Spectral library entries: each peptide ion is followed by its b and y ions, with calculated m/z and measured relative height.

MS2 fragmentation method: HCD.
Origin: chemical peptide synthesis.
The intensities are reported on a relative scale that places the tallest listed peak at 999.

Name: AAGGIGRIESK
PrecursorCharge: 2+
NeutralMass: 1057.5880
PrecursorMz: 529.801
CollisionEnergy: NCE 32
#m/z,RA,ion
143.081,420,b2
147.113,180,y1
200.103,80,b3
234.145,699,y2
257.124,210,b4
363.187,50,y3
370.208,50,b5
401.743,50,y7++
430.253,160,y8++
458.764,999,y9++
476.271,40,y4
494.283,769,y10++
583.331,70,b7
632.373,30,y5
689.394,549,y6
696.415,50,b8
802.478,130,y7
825.458,609,b9
859.500,170,y8
912.490,160,b10
916.521,899,y9
987.558,60,y10

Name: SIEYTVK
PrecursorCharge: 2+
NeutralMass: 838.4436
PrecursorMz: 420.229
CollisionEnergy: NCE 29
#m/z,RA,ion
147.113,270,y1
201.123,250,b2
246.181,210,y2
347.229,230,y3
493.229,30,b4
510.292,250,y4
639.335,999,y5
752.419,30,y6

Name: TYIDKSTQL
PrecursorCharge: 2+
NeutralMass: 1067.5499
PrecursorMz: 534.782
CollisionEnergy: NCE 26
#m/z,RA,ion
132.102,59,y1
260.160,24,y2
265.118,529,b2
378.202,35,b3
402.727,24,y7++
469.235,24,b8++
484.258,24,y8++
493.229,24,b4
576.335,47,y5
691.362,317,y6
708.356,12,b6
804.446,999,y7
809.404,35,b7
937.463,71,b8
967.509,35,y8

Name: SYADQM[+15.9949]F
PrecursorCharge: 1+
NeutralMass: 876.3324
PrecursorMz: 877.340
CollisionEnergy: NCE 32
#m/z,RA,ion
166.086,150,y1
251.103,899,b2
313.122,999,y2
322.140,450,b3
437.167,450,b4
441.180,170,y3
556.207,60,y4
565.225,230,b5
627.244,60,y5
712.261,80,b6

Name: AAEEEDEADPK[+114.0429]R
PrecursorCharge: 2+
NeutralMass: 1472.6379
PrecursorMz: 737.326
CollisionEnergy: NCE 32
#m/z,RA,ion
143.081,200,b2
175.119,80,y1
272.124,150,b3
401.167,90,b4
417.257,20,y2
514.310,999,y3
530.209,40,b5
601.768,10,y9++
629.337,220,y4
645.236,50,b6
666.289,20,y10++
700.374,300,y5
701.808,20,y11++
774.279,30,b7
829.416,210,y6
845.316,10,b8
944.443,400,y7
960.343,20,b9
1073.486,330,y8
1202.528,180,y9
1331.571,50,y10

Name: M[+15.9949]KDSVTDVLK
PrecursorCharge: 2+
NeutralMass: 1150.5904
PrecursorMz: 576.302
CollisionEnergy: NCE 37
#m/z,RA,ion
147.113,999,y1
260.197,749,y2
276.138,290,b2
339.660,20,b6++
359.265,390,y3
391.165,190,b3
397.173,140,b7++
474.292,160,y4
478.197,50,b4
502.785,140,y9++
575.340,390,y5
577.265,130,b5
674.408,140,y6
678.313,40,b6
761.440,440,y7
793.340,410,b7
876.467,899,y8
892.408,130,b8
1004.562,120,y9

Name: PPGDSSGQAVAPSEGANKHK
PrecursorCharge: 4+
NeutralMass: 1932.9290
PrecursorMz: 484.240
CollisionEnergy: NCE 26
#m/z,RA,ion
147.113,20,y1
284.172,30,y2
323.170,50,y9+++
346.849,20,y10+++
367.161,40,b4
435.725,40,y8++
454.193,20,b5
484.251,999,y9++
519.770,529,y10++
541.225,70,b6
569.304,260,y11++
598.247,90,b7
604.823,350,y12++
654.368,30,y6
668.852,10,y13++
726.305,180,b8
783.411,20,y7
797.342,190,b9
870.443,30,y8
896.411,30,b10
967.496,60,y9
1038.533,10,y10

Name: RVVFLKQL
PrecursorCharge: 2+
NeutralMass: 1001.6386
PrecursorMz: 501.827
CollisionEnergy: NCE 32
#m/z,RA,ion
132.102,70,y1
256.177,20,b2
260.160,120,y2
355.245,70,b3
372.250,10,b6++
388.255,60,y3
436.279,430,b7++
502.314,380,b4
615.398,629,b5
743.493,999,b6
871.551,10,b7

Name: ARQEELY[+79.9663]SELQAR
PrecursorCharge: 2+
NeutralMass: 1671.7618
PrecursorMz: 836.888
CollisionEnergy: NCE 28
#m/z,RA,ion
175.119,869,y1
228.146,629,b2
246.156,480,y2
356.204,220,b3
374.215,529,y3
485.247,999,b4
487.299,949,y4
614.289,699,b5
650.284,150,b10++
703.373,230,y6
714.314,170,b11++
727.373,170,b6
801.370,430,y12++
946.403,569,y7
970.403,180,b7
1059.487,969,y8
1186.478,969,b9
1188.530,549,y9
1299.562,649,b10
1317.572,270,y10
1427.620,649,b11
1498.657,589,b12

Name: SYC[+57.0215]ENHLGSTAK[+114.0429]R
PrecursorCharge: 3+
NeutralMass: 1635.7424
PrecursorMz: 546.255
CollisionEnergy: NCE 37
#m/z,RA,ion
175.119,140,y1
251.103,50,b2
417.257,30,y2
488.294,60,y3
492.273,110,y8++
589.342,70,y4
676.374,130,y5
693.831,230,y11++
733.395,999,y6
846.479,410,y7
983.538,90,y8
1097.581,50,y9

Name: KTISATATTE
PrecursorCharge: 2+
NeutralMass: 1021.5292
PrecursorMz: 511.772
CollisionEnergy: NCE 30
#m/z,RA,ion
148.060,589,y1
249.108,999,y2
343.234,60,b3
350.156,120,y3
501.303,100,b5
602.351,150,b6
673.388,300,b7
774.436,340,b8
875.483,150,b9

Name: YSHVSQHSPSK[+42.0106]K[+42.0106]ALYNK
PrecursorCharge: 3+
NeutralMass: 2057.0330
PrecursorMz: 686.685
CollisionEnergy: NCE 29
#m/z,RA,ion
147.113,290,y1
251.103,151,b2
261.156,534,y2
388.162,709,b3
420.193,465,b7++
424.219,441,y3
463.709,627,b8++
474.779,35,y7++
487.230,302,b4
518.295,23,y8++
537.303,128,y4
555.752,23,b10++
566.822,999,y9++
574.262,46,b5
608.340,302,y5
610.338,441,y10++
640.805,105,b11++
678.867,232,y11++
702.321,186,b6
725.857,430,b12++
761.376,802,b13++
778.446,314,y6
786.412,627,y13++
817.918,244,b14++
835.947,639,y14++
839.379,198,b7
899.450,93,b15++
904.476,232,y15++
926.411,244,b8
947.992,151,y16++
956.471,35,b16++
1035.583,174,y8
1132.636,790,y9
1219.668,209,y10